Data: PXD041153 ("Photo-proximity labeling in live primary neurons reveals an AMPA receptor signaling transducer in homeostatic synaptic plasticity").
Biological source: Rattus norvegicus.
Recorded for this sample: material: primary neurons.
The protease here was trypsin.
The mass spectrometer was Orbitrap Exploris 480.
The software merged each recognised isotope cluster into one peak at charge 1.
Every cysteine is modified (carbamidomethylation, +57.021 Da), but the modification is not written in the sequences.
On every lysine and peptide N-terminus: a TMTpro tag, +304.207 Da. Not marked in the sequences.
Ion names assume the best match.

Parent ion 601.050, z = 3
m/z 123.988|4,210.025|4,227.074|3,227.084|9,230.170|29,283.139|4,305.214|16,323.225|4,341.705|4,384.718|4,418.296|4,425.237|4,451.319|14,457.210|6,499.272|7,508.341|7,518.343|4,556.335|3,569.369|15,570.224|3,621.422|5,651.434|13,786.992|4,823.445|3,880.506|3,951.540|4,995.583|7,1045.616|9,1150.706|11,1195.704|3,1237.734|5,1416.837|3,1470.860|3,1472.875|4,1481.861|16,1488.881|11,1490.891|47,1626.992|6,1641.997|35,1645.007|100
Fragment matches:
451.319 y1
651.434 y3
880.506 y5
951.540 y6
418.296 b1
518.343 b4++
1150.706 b5
1237.734 b6
305.214 intact tag
Putative IDs:
1) LKANDSLK - fairly high, 90%
Monoisotopic mass: 1800.1291 Da | Explained intensity: 17% | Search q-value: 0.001 | Precursor neutral mass: 1800.128 Da | Order not shown by the fragments: none